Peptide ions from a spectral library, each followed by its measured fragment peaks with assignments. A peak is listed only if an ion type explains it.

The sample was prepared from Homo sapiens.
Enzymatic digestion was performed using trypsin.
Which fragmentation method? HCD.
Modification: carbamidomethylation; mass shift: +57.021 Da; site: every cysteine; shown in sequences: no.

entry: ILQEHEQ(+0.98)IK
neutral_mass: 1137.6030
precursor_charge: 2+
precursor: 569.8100
mass_to_charge: [110.072,129.102,130.086,147.113,199.181,227.176,242.150,242.186,258.109,260.197,267.109,355.233,371.231,378.141,389.238,396.150,447.720,448.213,456.725,508.248,509.239,513.268,518.283,525.195,561.297,593.337,621.336,655.342,784.385,879.421,894.432,895.418,912.444,992.503,1025.526]
rel_int: [88,363,225,398,999,256,109,46,65,362,85,78,68,112,80,156,346,589,143,47,72,675,200,97,47,56,50,420,463,442,212,556,826,115,312]
ann: ["imm(H)","y1-H2O","y1-NH3","y1","a2","b2","int LQ","y2-H2O","int QE","y2","int EH","b3","y3-H2O","int EHE-H2O","y3","int EHE","y7-H2O++","y7-NH3++","y7++","int LQEH","int HEQ(+0.98)I","y8++","y4","int EHEQ(+0.98)","p-NH3++","a5","b5","y5","y6","b7","y7-H2O","y7-NH3","y7","b8","y8"]
Conf.: 99%

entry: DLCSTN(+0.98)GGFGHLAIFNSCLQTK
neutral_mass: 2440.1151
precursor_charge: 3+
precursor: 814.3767
mass_to_charge: [201.123,220.075,229.118,230.114,233.164,248.069,248.160,261.158,389.149,649.339,736.365,850.413,875.438,932.948,974.970,983.479,997.472,1026.994,1092.558,1093.537,1107.008,1110.556,1181.600,1294.674,1431.722,1488.745]
rel_int: [999,73,297,170,317,122,151,788,260,57,166,192,223,294,76,60,481,348,294,69,249,202,356,77,56,58]
ann: ["a2","int CS-CO","b2","int QT","int IF-CO","int CS","y2","int IF","b3","y5","y6","y7","y16++","y17++","y18-NH3++","y18++","y8","y19++","y9-H2O","y9-NH3","y20++","y9","y10","y11","y12","y13"]
Conf.: 99%

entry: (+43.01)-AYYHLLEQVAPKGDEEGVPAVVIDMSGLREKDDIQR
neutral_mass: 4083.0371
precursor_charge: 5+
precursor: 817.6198
mass_to_charge: [136.076,141.102,169.097,175.119,226.155,268.166,278.113,367.234,416.261,441.177,527.246,531.288,578.235,656.291,658.850,681.361,691.319,724.369,773.369,781.883,804.403,829.915,838.425,879.436,887.959,928.984,933.447,937.493,972.460,1013.030,1021.538,1061.504,1106.036,1160.573,1214.580,1231.611]
rel_int: [74,243,569,93,53,439,68,165,287,38,45,243,232,54,95,431,274,395,40,613,213,54,930,124,999,46,240,689,231,96,958,262,42,346,59,563]
ann: ["imm(Y)","int AP-CO","int AP","y1","int PK","int VAP","b2","int VPAV","y3","b3","int PKGDE","y4","b4","int PKGDEE","y11++","y18+++","b5","y12++","y13-NH3++","y13++","b6","y14-NH3++","y14++","b15++","y15++","y16-NH3++","b7","y16++","b17++","y18-NH3++","y18++","b8","b20++","b9","b10-NH3","b10"]
Conf.: 99%